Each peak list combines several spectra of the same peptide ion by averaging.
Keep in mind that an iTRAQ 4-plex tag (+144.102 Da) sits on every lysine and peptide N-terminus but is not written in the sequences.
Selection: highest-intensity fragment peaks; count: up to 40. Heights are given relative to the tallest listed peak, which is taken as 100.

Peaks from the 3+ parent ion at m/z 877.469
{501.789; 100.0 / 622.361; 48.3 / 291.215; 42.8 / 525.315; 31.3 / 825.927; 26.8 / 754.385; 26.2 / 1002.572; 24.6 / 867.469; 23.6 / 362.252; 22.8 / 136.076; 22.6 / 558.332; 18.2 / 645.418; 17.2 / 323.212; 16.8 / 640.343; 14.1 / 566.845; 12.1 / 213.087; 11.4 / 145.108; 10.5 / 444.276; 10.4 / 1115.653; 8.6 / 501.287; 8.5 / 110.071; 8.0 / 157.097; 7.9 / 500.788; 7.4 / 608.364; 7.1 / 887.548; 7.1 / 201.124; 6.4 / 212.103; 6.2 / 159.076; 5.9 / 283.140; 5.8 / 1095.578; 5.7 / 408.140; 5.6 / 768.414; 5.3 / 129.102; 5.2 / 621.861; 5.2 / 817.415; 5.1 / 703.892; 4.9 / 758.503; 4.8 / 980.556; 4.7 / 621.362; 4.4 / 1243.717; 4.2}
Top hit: LKDIEDIQYEDILNDYAK
How sure: firm, 99%
Modifications: only the fixed ones; Formula: C110[13C]9H188N25[15N]3O38; Calculated mass: 2629.3852 Da; Intensity explained: 83%; Bonds covered: 15 of 17; Residues whose order the peaks leave open: L1-D3
Fragment assignments: 501.789 b6^2; 622.361 b8^2; 291.215 y1; 525.315 y3; 825.927 b11^2; 754.385 y5; 1002.572 b6; 867.469 y6; 362.252 y2; 136.076 imm Y; 558.332 b7^2; 645.418 b3; 323.212 b3^2; 640.343 y4; 145.108 tag ion; 444.276 b5^2; 1115.653 b7; 887.548 b5; 1095.578 y8; 408.140 int. YED; 768.414 b10^2; 817.415 b11-17^2; 703.892 b9^2; 758.503 b4; 980.556 y7; 1243.717 b8

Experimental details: Derived from Plasmodium falciparum. How were the ions fragmented? By HCD.